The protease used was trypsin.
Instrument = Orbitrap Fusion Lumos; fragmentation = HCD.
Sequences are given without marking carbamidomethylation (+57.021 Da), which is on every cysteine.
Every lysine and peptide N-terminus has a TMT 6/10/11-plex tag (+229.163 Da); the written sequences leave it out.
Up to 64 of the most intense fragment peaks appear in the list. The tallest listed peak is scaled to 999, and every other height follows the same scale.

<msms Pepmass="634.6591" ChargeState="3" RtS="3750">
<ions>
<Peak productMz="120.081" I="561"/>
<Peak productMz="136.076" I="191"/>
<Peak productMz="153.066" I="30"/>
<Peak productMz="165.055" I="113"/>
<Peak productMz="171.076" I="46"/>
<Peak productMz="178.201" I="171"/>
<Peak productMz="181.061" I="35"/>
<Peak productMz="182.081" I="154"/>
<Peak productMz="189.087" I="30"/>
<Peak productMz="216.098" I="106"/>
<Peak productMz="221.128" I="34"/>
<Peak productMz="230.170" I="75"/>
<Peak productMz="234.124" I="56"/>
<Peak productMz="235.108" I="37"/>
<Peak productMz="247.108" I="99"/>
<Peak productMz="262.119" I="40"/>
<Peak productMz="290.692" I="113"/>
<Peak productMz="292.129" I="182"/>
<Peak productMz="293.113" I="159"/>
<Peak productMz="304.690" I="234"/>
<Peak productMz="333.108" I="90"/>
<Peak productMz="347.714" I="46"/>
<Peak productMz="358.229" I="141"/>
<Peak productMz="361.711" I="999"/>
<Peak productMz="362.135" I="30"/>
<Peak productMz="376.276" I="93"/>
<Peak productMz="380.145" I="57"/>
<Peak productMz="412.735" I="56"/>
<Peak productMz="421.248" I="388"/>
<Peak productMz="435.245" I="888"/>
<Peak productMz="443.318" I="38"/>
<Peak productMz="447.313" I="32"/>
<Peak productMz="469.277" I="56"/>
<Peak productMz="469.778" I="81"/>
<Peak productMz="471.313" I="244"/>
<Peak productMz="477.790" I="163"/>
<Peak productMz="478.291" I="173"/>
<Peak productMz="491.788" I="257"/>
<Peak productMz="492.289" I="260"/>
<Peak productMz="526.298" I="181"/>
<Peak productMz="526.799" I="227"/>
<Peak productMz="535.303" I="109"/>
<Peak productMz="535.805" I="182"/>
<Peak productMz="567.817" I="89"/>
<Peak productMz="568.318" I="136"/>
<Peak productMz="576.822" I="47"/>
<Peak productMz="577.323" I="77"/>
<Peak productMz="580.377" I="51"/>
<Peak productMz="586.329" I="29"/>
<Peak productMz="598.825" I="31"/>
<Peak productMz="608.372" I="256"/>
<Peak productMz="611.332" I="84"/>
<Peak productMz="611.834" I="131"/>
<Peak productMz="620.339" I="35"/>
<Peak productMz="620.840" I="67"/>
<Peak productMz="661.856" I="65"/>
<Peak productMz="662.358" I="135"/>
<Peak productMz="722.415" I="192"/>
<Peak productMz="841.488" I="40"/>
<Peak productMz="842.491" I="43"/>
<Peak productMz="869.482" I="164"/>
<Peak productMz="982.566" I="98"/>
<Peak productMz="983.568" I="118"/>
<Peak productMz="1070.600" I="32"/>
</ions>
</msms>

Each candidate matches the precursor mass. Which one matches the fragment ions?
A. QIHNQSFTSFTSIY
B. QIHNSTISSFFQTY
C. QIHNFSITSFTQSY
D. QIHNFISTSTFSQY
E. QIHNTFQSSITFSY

Best fit: D
b and y ions matched in the spectrum: 7 for A, 7 for B, 10 for C, 12 for D and 7 for E.

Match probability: 0.99
Matched peaks:
m/z 182.081: y1
m/z 358.229: b1
m/z 471.313: b2
m/z 608.372: b3
m/z 304.690: b3^2
m/z 722.415: b4
m/z 361.711: b4^2
m/z 869.482: b5
m/z 435.245: b5^2
m/z 982.566: b6
m/z 491.788: b6^2
m/z 535.303: b7^2
m/z 292.129: y2-H2O
m/z 293.113: y2-NH3
m/z 380.145: y3-NH3
m/z 526.298: b7-H2O^2
m/z 576.822: b8-H2O^2
m/z 620.339: b9-H2O^2
m/z 443.318: a2
m/z 580.377: a3
m/z 841.488: a5
m/z 171.076: ST-H2O internal
m/z 189.087: ST internal
m/z 216.098: SQ internal
m/z 234.124: NF-CO internal
m/z 235.108: FS internal
m/z 262.119: NF internal
m/z 120.081: imm. F
m/z 136.076: imm. Y
m/z 230.170: whole tag
m/z 492.289: b6^2 isotope
m/z 526.799: b7-H2O^2 isotope
m/z 842.491: a5 isotope
m/z 983.568: b6 isotope